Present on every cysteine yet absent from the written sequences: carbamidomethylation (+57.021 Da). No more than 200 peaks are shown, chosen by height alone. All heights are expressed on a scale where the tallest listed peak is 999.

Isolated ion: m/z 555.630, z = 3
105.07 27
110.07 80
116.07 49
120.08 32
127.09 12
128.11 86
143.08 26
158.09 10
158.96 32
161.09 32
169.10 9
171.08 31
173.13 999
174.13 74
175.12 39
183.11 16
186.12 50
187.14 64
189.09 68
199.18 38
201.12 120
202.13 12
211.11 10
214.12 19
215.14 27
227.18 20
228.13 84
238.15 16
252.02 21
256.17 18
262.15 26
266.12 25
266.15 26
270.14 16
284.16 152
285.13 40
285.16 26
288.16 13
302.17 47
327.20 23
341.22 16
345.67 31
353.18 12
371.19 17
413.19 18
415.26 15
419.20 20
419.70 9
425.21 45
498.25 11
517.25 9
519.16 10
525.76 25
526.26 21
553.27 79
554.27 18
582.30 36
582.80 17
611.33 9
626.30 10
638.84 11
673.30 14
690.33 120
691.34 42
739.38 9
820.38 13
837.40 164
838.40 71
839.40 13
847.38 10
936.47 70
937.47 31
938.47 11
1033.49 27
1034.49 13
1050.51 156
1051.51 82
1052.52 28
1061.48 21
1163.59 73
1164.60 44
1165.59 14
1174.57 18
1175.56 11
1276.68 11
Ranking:
  SISTIINVFHQYSR: 99%
Elemental formula: C75H117N21O22; Theoretical neutral mass: 1663.8682 Da; Matched intensity: 89%; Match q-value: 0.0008; Species: Rattus norvegicus; Stretches of unproven order: S1-I2
Labelled peaks: [(110.07, "imm(H)"), (120.08, "imm(F)"), (158.09, "y1-17"), (161.09, "internal-ST-28"), (171.08, "internal-ST-18"), (173.13, "a2"), (174.13, "a2 isotope"), (175.12, "y1"), (183.11, "b2-18"), (186.12, "internal-NV-28"), (187.14, "internal-TI-28"), (189.09, "internal-ST"), (199.18, "internal-II-28"), (201.12, "b2"), (202.13, "b2 isotope"), (214.12, "internal-NV"), (215.14, "internal-TI"), (227.18, "internal-II"), (228.13, "internal-IN"), (262.15, "y2"), (266.12, "internal-HQ"), (270.14, "b3-18"), (284.16, "internal-IST-18"), (285.13, "internal-FH"), (285.16, "internal-IST-18 isotope"), (288.16, "b3"), (302.17, "internal-IST"), (327.20, "internal-INV"), (341.22, "internal-IIN"), (345.67, "y5^2+"), (371.19, "b4-18"), (413.19, "internal-FHQ"), (415.26, "internal-ISTI"), (419.20, "y6^2+"), (419.70, "y6^2+ isotope"), (425.21, "y3"), (498.25, "internal-NVFH"), (517.25, "y8-17^2+"), (525.76, "y8^2+"), (526.26, "y8^2+ isotope"), (553.27, "y4"), (554.27, "y4 isotope"), (582.30, "y9^2+"), (582.80, "y9^2+ isotope"), (638.84, "y10^2+"), (673.30, "y5-17"), (690.33, "y5"), (691.34, "y5 isotope"), (820.38, "y6-17"), (837.40, "y6"), (838.40, "y6 isotope"), (839.40, "y6 2nd isotope"), (936.47, "y7"), (937.47, "y7 isotope"), (938.47, "y7 2nd isotope"), (1033.49, "y8-17"), (1034.49, "y8-17 isotope"), (1050.51, "y8"), (1051.51, "y8 isotope"), (1052.52, "y8 2nd isotope"), (1163.59, "y9"), (1164.60, "y9 isotope"), (1165.59, "y9 2nd isotope"), (1276.68, "y10")]

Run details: In terms of species, the sample is from Rattus norvegicus. Sample conditions: method: nanoLC-MS/MS, data-dependent acquisition, label-free. Proteolysis was carried out with trypsin.